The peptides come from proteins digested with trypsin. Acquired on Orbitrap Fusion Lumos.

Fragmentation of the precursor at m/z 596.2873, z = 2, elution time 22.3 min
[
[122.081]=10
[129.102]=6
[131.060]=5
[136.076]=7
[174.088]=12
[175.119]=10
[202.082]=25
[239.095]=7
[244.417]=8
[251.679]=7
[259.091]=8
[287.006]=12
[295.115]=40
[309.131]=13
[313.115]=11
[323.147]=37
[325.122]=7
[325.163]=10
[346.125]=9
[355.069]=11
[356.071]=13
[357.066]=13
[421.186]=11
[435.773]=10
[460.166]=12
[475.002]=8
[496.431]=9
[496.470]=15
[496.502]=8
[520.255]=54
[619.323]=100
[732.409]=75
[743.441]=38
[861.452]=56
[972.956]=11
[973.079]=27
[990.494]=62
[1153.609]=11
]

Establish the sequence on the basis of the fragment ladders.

With m/z 596.2873 and charge 2+, the precursor has a neutral mass of 1190.560 Da.

With water plus a proton (19.018) as the starting point, the y ladder from the C-terminus reads:
y1 175.119: +156.101 = R
y3 421.186: +246.067 = a gap that may be D + M (this step gives no order)
y4 520.255: +99.069 = V
y5 619.323: +99.068 = V
y6 732.409: +113.086 = L/I
y7 861.452: +129.043 = E
y8 990.494: +129.042 = E
Last y ion to whole peptide (MH+): 201.07 = a gap that may be N + S (this step gives no order)

b series, reading in from the N-terminus, initial value a proton (1.007):
b2 202.082: +201.075 = a gap that may be N + S (this step gives no order)
b4 460.166: +258.084 = perhaps E + E

Reading, N- to C-terminus: <201.075>EELVV<246.067>R (unresolved stretches are given as masses). Mass does not tell L from I, so L stands for either.

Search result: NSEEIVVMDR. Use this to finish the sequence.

201.075: NS, 201.075 by calculation
246.067: MD, 246.067 by calculation
Its calculated mass is 1190.560 Da, and the precursor gives 1190.560.

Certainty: 0.99
Fragment matches: 174.088 = a2, 175.119 = y1, 202.082 = b2, 259.091 = EE internal, 313.115 = b3-H2O, 346.125 = SEE internal, 421.186 = y3, 460.166 = b4, 520.255 = y4, 619.323 = y5, 732.409 = y6, 861.452 = y7, 990.494 = y8